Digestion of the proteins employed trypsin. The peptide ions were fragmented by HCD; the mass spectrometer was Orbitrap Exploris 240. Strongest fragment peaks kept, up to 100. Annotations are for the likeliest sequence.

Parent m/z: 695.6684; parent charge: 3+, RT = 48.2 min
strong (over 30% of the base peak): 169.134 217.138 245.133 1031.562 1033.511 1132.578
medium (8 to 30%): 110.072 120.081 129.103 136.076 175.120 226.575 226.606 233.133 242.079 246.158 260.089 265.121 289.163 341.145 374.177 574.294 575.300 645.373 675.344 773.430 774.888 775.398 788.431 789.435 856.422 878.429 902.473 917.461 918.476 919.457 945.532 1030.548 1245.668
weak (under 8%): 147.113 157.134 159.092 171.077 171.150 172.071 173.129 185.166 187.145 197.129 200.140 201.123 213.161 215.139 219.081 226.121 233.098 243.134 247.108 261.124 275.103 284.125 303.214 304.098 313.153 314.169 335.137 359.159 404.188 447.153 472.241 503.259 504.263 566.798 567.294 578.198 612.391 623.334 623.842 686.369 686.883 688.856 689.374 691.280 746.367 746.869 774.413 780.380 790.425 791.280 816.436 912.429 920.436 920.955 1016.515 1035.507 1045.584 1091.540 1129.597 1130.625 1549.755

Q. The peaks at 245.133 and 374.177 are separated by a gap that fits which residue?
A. gap=129.044; residue=glutamate (E); residue mass=129.043

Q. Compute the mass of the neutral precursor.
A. A neutral mass of 2083.983 Da follows from (m/z − 1.00728) × 3.

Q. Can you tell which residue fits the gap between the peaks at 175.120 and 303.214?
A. Subtraction gives 128.094, which matches the residue mass of lysine (K) (128.095).

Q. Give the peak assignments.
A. y_1 (175.120), y_2 (303.214), y_5 (645.373), y_6 (773.430), y_7 (902.473), y_8 (1033.511), y_9 (1132.578), y_9^2+ (566.798), y_10 (1245.668), y_10^2+ (623.334), y_11^2+ (688.856), y_12^2+ (746.367), y_13^2+ (774.888), y_14^2+ (856.422), b_2 (245.133), b_3 (374.177), y_15-NH3^2+ (912.429), b_6-H2O (691.280), a_2 (217.138), int. GN[Deamidated]M (304.098), imm Y (136.076), y_12^2+ iso1 (746.869)

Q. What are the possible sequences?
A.
* LMEYGN[Deamidated]MLVMEQENVKR: 0.98

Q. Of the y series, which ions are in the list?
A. y1, y2, y5, y6, y7, y8, y9, y10, y11, y12, y13 and y14.

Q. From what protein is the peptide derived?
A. Ribulose bisphosphate carboxylase/oxygenase activase, chloroplastic (RCA, P10896), residues 393 to 409 (other genes whose proteins hold it: 1).

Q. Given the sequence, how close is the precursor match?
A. The m/z calculates to 695.6653, so the error is +4.5 ppm.

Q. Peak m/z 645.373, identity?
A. m/z: 645.373 | Ion: y_5 | Description: the last 5 residues (ENVKR), charge 1+